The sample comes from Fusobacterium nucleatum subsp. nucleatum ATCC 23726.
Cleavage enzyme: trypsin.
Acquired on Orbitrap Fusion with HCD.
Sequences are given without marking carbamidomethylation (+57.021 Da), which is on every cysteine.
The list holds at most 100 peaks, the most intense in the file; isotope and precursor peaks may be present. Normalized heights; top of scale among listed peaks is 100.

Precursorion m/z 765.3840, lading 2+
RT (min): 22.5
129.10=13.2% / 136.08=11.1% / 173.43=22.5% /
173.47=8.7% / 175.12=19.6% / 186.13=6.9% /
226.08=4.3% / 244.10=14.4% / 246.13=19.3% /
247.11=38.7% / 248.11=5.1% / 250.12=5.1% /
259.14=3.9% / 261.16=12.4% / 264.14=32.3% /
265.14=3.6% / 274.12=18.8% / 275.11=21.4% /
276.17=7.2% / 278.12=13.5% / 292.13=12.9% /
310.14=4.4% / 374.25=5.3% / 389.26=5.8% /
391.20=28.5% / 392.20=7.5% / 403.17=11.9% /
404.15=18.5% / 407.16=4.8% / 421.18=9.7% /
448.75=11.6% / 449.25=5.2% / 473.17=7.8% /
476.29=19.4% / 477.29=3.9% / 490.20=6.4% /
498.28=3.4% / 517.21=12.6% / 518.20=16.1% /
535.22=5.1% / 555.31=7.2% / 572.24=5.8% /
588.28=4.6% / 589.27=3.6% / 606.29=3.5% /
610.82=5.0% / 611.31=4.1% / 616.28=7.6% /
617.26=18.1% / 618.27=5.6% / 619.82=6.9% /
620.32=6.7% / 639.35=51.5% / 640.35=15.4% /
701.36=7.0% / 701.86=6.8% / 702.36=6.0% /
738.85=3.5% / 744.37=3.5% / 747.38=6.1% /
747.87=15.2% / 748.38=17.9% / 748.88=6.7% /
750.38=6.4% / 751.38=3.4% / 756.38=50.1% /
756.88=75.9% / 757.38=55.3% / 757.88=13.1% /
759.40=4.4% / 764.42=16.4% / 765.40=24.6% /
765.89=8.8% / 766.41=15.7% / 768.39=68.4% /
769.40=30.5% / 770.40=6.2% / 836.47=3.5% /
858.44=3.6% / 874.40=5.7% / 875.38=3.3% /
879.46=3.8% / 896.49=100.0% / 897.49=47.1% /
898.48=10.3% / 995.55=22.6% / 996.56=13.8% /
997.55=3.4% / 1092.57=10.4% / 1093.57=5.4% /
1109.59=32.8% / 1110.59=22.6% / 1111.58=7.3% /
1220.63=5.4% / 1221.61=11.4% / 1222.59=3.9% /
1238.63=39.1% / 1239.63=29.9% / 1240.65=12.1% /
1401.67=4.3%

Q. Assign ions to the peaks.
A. 175.12 = y1, 276.17 = y2, 389.26 = y3, 476.29 = y4, 639.35 = y5, 768.39 = y6, 896.49 = y7, 448.75 = y7++, 995.55 = y8, 498.28 = y8++, 1109.59 = y9, 555.31 = y9++, 1238.63 = y10, 619.82 = y10++, 701.36 = y11++, 292.13 = b2, 421.18 = b3, 535.22 = b4, 259.14 = y2-NH3, 750.38 = y6-H2O, 751.38 = y6-NH3, 879.46 = y7-NH3, 1092.57 = y9-NH3, 1220.63 = y10-H2O, 1221.61 = y10-NH3, 610.82 = y10-H2O++, 611.31 = y10-NH3++, 274.12 = b2-H2O, 275.11 = b2-NH3, 403.17 = b3-H2O, 404.15 = b3-NH3, 517.21 = b4-H2O, 518.20 = b4-NH3, 616.28 = b5-H2O, 617.26 = b5-NH3, 744.37 = b6-H2O, 874.40 = b7-NH3, 264.14 = a2, 756.38 = precursor-H2O++, 756.88 = precursor-NH3++, 244.10 = int(EN), 407.16 = int(YEN), 136.08 = imm Y, 449.25 = y7++ iso1, 477.29 = y4 iso1, 618.27 = b5-NH3 iso1, 620.32 = y10++ iso1, 640.35 = y5 iso1, 701.86 = y11++ iso1, 702.36 = y11++ iso2, 757.38 = precursor-NH3++ iso1, 757.88 = precursor-NH3++ iso2, 769.40 = y6 iso1, 770.40 = y6 iso2, 897.49 = y7 iso1, 898.48 = y7 iso2, 996.56 = y8 iso1, 1093.57 = y9-NH3 iso1, 1110.59 = y9 iso1, 1239.63 = y10 iso1, 1240.65 = y10 iso2

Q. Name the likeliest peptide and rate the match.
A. {"QYENVKEYSLTR": 0.99}

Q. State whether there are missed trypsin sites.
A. 1: after K6.

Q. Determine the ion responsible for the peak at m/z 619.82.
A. Assignment for m/z 619.82: y10++, i.e. the last 10 residues (ENVKEYSLTR), charge 2+.